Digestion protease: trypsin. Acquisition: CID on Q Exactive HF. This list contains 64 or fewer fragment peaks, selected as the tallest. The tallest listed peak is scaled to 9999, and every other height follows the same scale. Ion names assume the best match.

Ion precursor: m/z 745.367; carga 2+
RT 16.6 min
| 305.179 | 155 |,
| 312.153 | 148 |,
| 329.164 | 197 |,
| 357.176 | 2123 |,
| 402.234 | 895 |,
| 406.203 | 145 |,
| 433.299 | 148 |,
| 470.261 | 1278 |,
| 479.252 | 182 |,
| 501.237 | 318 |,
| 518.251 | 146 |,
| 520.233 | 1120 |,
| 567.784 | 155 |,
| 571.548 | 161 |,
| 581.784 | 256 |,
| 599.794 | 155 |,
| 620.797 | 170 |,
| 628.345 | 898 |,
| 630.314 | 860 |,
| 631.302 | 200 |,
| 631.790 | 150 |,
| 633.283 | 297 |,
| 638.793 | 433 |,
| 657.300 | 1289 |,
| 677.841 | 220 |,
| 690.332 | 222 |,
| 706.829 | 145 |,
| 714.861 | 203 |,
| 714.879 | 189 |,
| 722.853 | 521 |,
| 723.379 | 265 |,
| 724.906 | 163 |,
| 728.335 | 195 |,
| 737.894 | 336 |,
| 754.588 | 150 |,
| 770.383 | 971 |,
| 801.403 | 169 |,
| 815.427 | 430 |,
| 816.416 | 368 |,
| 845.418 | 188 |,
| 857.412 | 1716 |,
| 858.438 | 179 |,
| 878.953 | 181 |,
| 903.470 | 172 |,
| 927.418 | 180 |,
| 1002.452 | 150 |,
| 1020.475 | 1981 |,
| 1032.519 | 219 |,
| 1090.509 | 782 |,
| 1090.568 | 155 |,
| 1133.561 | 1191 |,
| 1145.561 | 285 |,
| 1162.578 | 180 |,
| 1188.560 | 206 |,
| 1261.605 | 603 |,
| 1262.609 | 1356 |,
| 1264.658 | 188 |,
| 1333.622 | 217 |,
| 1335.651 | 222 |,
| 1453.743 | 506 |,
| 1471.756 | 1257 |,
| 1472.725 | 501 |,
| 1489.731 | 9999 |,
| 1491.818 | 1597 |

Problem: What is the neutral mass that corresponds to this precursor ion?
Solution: The value is 1488.719 Da, the product of (m/z − 1.00728) and 2.

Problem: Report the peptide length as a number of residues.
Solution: Its length is 13 residues.

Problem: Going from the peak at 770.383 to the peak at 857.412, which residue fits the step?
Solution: Delta = 87.029; match: serine (S) (residue mass 87.032).

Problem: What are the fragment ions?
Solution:
520.23,y5
657.30,y6
770.38,y7
857.41,y8
1020.48,y9
1133.56,y10
1262.61,y11
1333.62,y12
357.18,b3
470.26,b4
1002.45,y9-H2O
815.43,b7-H2O
1489.73,precursor

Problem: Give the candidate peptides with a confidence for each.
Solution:
1. (cam)-VAELYSIHNSGDK (confidence 85%)
2. none of these (confidence 15%)

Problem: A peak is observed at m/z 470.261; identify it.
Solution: The m/z 470.261 peak is b4, meaning the first 4 residues (VAEL), charge 1+.

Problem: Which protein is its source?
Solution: Cytospin-A (Specc1l, Q2KN98), residues 591 to 603.

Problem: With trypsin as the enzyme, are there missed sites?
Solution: None.